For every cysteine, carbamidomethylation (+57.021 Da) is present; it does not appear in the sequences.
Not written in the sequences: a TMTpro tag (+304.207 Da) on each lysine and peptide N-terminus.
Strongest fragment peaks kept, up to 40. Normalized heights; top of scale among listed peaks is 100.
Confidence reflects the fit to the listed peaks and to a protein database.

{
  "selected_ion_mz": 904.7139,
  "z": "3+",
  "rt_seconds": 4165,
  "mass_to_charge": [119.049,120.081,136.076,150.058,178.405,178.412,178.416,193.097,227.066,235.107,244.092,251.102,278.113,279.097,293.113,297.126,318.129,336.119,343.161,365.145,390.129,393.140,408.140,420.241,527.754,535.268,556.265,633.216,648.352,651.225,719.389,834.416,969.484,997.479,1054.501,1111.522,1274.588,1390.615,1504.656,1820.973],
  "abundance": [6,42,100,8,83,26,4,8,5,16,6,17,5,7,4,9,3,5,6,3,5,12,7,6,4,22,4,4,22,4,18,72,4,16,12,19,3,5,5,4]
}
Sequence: DDLADYGGYDGGYVQDYEDFM
Confidence in the match: 0.99
Theoretical neutral mass: 2711.1182 Da | Bond coverage: 11 of 20 | Organism: Homo sapiens | Measured neutral mass: 2711.120 Da | Stretches of unproven order: D10-D19
Fragment matches: 120.08 imm(F); 136.08 imm(Y); 150.06 y1+; 244.09 internal QD; 251.10 internal DY-CO; 278.11 internal YGG; 279.10 internal DY; 293.11 internal YE; 297.13 y2+; 336.12 internal DYG; 343.16 internal VQD; 390.13 internal DYE-H2O; 393.14 internal DYGG; 408.14 internal DYE; 420.24 b1+; 535.27 b2+; 648.35 b3+; 719.39 b4+; 834.42 b5+; 969.48 a6+; 997.48 b6+; 1054.50 b7+; 1111.52 b8+; 1274.59 b9+

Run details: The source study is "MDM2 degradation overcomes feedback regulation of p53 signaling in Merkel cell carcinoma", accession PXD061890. Sample: Homo sapiens. Cells lysed in 8 M urea/EPPS, reduced (TCEP), alkylated (iodoacetamide), methanol-chloroform precipitated, trypsin digested, TMT labelled and fractionated; analysed on Orbitrap Fusion Lumos. Proteins were cut into peptides with trypsin. The instrument in this experiment was Orbitrap Fusion Lumos; ions were fragmented by HCD.